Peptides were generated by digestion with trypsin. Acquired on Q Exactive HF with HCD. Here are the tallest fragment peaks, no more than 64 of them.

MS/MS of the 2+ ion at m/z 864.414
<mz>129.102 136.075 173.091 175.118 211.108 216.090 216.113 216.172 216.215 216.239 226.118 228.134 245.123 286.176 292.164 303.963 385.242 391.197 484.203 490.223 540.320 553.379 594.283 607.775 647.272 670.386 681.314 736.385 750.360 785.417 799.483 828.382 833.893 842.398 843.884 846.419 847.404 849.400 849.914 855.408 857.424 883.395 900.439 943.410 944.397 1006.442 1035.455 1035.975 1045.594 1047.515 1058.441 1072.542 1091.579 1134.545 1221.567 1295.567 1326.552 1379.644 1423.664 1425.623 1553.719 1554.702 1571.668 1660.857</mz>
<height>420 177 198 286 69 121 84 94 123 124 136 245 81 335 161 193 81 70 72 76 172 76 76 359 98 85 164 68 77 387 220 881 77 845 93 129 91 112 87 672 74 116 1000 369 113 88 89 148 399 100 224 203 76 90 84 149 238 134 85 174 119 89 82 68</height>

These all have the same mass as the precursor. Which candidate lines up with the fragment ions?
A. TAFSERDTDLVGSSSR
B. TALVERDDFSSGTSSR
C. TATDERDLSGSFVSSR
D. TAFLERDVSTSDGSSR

B, peptide TALVERDDFSSGTSSR.

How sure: 0.99
Explained peaks: 175.12: y1 | 594.28: y6 | 681.31: y7 | 828.38: y8 | 943.41: y9 | 1058.44: y10 | 607.78: y11^2+ | 173.09: b2 | 286.18: b3 | 385.24: b4 | 670.39: b6 | 785.42: b7 | 900.44: b8 | 1047.52: b9 | 1134.55: b10 | 1221.57: b11 | 1379.64: b13 | 1553.72: b15 | 245.12: y2-NH3 | 490.22: y5-NH3 | 1326.55: y12-NH3 | 1425.62: y13-NH3 | 855.41: precursor-H2O^2+